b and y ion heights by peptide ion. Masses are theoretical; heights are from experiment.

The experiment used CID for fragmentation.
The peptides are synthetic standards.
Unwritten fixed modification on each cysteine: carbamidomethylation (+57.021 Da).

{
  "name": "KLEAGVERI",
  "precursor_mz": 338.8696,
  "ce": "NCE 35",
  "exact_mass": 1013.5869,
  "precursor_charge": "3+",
  "moz": [132.102,186.118,209.126,221.637,242.186,250.147,258.661,287.171,288.203,299.682,364.203,371.229,387.211,417.246,442.253,442.266,499.287,516.314,573.336,598.356,644.373,727.398],
  "intensity": [24,4,57,10,22,71,191,72,81,315,34,33,18,999,206,206,591,66,12,56,1,1],
  "label": ["y1+","b3++","y3++","b4++","b2+","b5++","y4++","y5++","y2+","b6++","b7++","b3+","y7++","y3+","b8++","b4+","b5+","y4+","y5+","b6+","y6+","b7+"]
}

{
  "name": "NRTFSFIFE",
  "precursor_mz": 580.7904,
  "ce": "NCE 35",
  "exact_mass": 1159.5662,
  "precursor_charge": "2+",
  "moz": [260.137,271.151,295.129,372.199,377.188,408.213,433.730,507.264,519.267,523.769,555.281,606.299,642.313,753.368,789.382,866.452,890.429,1013.520,1046.531],
  "intensity": [4,16,587,12,3,87,55,650,54,4,43,44,37,169,9,999,24,250,1],
  "label": ["b4++","b2+","y2+","b3+","b6++","y3+","b7++","b8++","b4+","y8++","y4+","b5+","y5+","b6+","y6+","b7+","y7+","b8+","y8+"]
}

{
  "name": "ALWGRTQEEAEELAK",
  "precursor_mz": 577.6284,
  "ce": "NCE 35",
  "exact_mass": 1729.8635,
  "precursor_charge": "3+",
  "moz": [185.128,218.150,292.669,295.163,330.682,331.234,343.193,371.208,395.203,407.222,428.229,460.277,471.743,523.754,536.265,571.783,574.278,584.330,589.319,636.304,652.328,660.356,680.839,685.378,700.826,757.368,773.878,789.399,792.886,813.437,830.420,918.441,942.479,1071.522,1142.559,1400.644],
  "intensity": [47,5,2,1,6,6,1,25,5,13,4,8,32,8,25,110,1,7,18,6,10,31,127,2,14,13,999,16,15,4,1,17,3,1,1,1],
  "label": ["b2+","y2+","b5++","y5++","y6++","y3+","b6++","b3+","y7++","b7++","b4+","y4+","b8++","y9++","b9++","b10++","y10++","b5+","y5+","b11++","y11++","y6+","y12++","b6+","b12++","b13++","y13++","y7+","b14++","b7+","y14++","y8+","b8+","b9+","b10+","b12+"]
}

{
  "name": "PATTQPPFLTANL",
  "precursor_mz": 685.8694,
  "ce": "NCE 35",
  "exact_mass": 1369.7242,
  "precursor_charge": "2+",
  "moz": [246.145,270.145,317.182,371.193,418.230,499.251,531.314,596.304,678.382,693.357,775.435,840.425,872.488,953.509,1000.546,1054.557,1101.594,1125.594,1202.642,1239.637,1273.679],
  "intensity": [45,25,25,27,77,927,118,42,15,8,34,142,999,167,22,67,8,124,1,11,2],
  "label": ["y2+","b3+","y3+","b4+","y4+","b5+","y5+","b6+","y6+","b7+","y7+","b8+","y8+","b9+","y9+","b10+","y10+","b11+","y11+","b12+","y12+"]
}